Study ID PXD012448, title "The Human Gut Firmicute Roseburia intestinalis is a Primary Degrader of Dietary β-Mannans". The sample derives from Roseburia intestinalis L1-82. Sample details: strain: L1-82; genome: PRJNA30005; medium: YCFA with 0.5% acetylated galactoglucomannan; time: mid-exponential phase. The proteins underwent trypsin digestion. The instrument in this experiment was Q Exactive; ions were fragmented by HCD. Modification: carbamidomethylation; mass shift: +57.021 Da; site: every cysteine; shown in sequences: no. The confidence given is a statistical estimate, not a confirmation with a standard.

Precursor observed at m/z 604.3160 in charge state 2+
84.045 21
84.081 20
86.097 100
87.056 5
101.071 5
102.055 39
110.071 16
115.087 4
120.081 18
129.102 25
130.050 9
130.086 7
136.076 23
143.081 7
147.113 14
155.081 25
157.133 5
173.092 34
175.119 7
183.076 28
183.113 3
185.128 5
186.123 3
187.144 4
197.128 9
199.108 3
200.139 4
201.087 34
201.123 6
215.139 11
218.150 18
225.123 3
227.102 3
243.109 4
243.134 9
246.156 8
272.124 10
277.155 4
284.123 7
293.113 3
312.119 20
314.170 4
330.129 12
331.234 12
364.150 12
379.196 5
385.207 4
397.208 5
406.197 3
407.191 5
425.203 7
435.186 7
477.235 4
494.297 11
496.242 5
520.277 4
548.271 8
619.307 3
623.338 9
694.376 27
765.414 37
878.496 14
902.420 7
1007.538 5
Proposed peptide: EAELAAEYLAK (99%)
Mods: none
Calculated monoisotopic mass: 1206.6132 Da
Backbone bonds with an ion: 9 of 10
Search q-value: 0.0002
Residues whose order the peaks leave open: E1-A2
Assignments:
147.11 y(1)+
218.15 y(2)+
331.23 y(3)+
494.30 y(4)+
623.34 y(5)+
694.38 y(6)+
765.41 y(7)+
878.50 y(8)+
1007.54 y(9)+
201.09 b(2)+
330.13 b(3)+
129.10 y(1)-H2O+
130.09 y(1)-NH3+
200.14 y(2)-H2O+
201.12 y(2)-NH3+
183.08 b(2)-H2O+
312.12 b(3)-H2O+
425.20 b(4)-H2O+
496.24 b(5)-H2O+
102.06 a(1)+
173.09 a(2)+
115.09 int AA-CO
143.08 int AA
157.13 int LA-CO
185.13 int LA
215.14 int EL-CO
225.12 int EL-H2O
243.13 int EL
272.12 int AAE
277.16 int YL
293.11 int EY
314.17 int AEL
364.15 int AEY
385.21 int AELA
406.20 int EYL
435.19 int AAEY
477.24 int AEYL
84.05 Imm-E-H2O
84.08 Imm-K-NH3
86.10 Imm-L/I
136.08 Imm-Y